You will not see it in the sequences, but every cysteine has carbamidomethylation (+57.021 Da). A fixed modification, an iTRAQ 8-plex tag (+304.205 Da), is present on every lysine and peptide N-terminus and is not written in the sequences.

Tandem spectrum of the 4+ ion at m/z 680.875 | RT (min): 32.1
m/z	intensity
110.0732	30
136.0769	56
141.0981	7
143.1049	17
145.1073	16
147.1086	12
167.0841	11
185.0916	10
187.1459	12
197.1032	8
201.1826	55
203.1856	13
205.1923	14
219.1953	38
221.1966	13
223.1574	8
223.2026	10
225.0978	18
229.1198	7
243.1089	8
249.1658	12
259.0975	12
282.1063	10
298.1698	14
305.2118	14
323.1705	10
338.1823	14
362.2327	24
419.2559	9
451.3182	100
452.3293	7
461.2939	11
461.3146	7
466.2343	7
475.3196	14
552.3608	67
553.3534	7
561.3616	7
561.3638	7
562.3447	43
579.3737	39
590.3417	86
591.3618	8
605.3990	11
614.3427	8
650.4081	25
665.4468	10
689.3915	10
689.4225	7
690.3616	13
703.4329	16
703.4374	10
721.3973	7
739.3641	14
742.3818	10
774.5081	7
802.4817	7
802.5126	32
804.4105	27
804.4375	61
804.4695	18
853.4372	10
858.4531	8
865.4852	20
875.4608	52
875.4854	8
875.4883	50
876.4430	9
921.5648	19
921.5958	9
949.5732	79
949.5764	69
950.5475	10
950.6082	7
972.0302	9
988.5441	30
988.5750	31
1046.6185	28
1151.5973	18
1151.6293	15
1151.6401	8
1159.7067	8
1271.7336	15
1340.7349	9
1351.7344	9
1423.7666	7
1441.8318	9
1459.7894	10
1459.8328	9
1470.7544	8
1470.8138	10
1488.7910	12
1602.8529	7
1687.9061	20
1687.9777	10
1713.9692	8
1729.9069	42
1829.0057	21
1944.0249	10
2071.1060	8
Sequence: GLDVDALYISHIQVNQAQK
Chance of being right: 99%
Next best: none
PTMs: only the fixed ones
Monoisotopic mass: 2719.5118 Da
Matched intensity: 37%
Bonds covered: 16 of 18
Residues the ladder does not order: I9-S10, I12-Q13
Ions assigned:
ion	m/z
immonium H	110.07
immonium Y	136.08
intact tag	305.21
internal-ISH	338.18
b1	362.23
y1	451.32
b2	475.32
y2-H2O	561.36
a3	562.34
y2	579.37
b3	590.34
y3	650.41
b4	689.42
b5	804.44
b13²⁺	865.49
b6	875.49
y5-NH3	875.49
y14-NH3²⁺	950.55
b15²⁺	972.03
b7	988.58
b8	1151.63
b10	1351.73
b11	1488.79
b14	1829.01
b16	2071.11
Likely interfering peptide: RLEVFPPQSTLDPSIYGDQTSTITK, charge 5, m/z 681.17; its peaks: y2 552.36, y3 665.45, b3 703.44, b5 949.57, b8 1271.73

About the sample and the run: The sample was obtained from Arachis hypogaea. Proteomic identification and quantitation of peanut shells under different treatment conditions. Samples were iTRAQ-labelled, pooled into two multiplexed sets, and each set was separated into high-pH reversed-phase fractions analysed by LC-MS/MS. Digestion was done with trypsin. MS instrument: TripleTOF 5600.